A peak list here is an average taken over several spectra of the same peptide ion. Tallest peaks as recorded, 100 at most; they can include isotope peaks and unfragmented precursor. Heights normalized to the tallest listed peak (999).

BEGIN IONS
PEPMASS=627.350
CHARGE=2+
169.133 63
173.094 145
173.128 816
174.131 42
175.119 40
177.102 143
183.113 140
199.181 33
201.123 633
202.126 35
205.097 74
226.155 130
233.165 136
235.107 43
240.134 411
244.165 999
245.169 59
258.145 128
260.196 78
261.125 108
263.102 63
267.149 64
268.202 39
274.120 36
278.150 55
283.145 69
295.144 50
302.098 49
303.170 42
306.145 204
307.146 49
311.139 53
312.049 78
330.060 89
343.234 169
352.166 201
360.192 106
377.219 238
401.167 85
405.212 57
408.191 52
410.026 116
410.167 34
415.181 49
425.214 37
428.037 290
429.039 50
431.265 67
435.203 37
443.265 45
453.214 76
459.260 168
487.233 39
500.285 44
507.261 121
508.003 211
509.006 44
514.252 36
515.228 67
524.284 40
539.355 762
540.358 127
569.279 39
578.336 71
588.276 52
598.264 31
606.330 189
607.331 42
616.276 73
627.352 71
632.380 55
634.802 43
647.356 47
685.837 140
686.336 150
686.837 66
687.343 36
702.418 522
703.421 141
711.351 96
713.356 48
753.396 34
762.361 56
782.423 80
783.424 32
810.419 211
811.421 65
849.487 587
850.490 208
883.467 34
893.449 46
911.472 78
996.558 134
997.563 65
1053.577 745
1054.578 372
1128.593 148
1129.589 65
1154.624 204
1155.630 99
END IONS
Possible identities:
#1 VTGFFYPVVPK	almost certain, 99%
Chemical formula: C64H92N12O14
Calculated monoisotopic mass: 1252.6856 Da
Backbone bonds with an ion: 8 of 10
Species: Escherichia coli
Residues the ladder does not order: P7-V8, P10-K11
Ions assigned:
y2: 244.165
y3: 343.234
y5: 539.355
y6: 702.418
y7: 849.487
y8: 996.558
y9: 1053.577
y10: 1154.624
b2: 201.123
b3: 258.145
b4: 405.212
b8: 911.472
y2-H2O: 226.155
b2-H2O: 183.113
b3-H2O: 240.134
b8-H2O: 893.449
a2: 173.128
a4: 377.219
a8: 883.467
p++: 627.352
GF-CO internal: 177.102
GF internal: 205.097
YP internal: 261.125
FF-CO internal: 267.149
FY-CO internal: 283.145
FF internal: 295.144
TGF internal: 306.145
FY internal: 311.139
GFF internal: 352.166
YPV internal: 360.192
FYP internal: 408.191
TGFF internal: 453.214
YPVV internal: 459.260
FYPV internal: 507.261
GFFY internal: 515.228
a2 isotope: 174.131
b2 isotope: 202.126
y2 isotope: 245.169
TGF internal isotope: 307.146
y5 isotope: 540.358
y6 isotope: 703.421
y7 isotope: 850.490
y8 isotope: 997.563
y9 isotope: 1054.578
y10 isotope: 1155.630

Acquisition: The biological material was derived from Escherichia coli. The technique used to fragment the peptides was HCD.